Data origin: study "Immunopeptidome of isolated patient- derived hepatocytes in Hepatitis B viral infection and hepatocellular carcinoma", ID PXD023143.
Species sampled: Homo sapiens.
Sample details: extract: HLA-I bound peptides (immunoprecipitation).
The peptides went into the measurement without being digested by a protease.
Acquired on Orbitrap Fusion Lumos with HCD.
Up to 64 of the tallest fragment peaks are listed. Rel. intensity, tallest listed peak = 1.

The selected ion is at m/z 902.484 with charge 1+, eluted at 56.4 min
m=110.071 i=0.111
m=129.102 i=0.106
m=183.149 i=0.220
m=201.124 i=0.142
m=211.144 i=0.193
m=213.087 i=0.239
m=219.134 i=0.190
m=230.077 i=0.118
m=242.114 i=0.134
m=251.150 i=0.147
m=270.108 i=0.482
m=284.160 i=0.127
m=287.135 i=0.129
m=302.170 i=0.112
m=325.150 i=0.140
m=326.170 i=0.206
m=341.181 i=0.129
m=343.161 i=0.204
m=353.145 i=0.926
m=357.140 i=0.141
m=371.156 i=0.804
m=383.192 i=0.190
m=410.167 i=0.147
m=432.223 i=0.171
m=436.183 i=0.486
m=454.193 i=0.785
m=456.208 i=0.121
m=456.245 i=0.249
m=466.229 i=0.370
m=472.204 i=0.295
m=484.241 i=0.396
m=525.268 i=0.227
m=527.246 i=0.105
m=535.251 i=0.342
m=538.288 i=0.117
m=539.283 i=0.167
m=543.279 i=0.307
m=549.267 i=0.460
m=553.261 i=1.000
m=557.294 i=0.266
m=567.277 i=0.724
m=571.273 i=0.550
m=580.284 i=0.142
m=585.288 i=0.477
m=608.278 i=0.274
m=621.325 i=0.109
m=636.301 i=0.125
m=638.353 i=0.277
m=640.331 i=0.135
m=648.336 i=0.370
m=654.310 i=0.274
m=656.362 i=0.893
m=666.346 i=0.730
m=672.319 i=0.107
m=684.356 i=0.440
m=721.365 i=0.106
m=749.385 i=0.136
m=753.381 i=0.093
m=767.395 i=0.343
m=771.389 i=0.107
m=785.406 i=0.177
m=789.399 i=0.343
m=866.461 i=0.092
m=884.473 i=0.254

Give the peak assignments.
a2 183.149
y2-H2O 201.124
b2 211.144
y2 219.134
int PDG 270.108
int TTV-H2O 284.160
int TTV 302.170
b3 326.170
int PDGT 371.156
b4 383.192
a5 456.245
b5-H2O 466.229
int PDGTT 472.204
b5 484.241
a6 557.294
b6-H2O 567.277
int PDGTTV 571.273
b6 585.288
a7 656.362
b7-H2O 666.346
b7 684.356
b8-H2O 767.395
y8-H2O 771.389
b8 785.406
y8 789.399
parent-H2O 884.473

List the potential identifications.
LPDGTTVTV (0.99)

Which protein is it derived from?
Sorting nexin-27 (SNX27, Q96L92), residues 281 to 289.

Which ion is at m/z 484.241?
The peak at m/z 484.241 comes from b5, that is, the first 5 residues (LPDGT), charge 1+.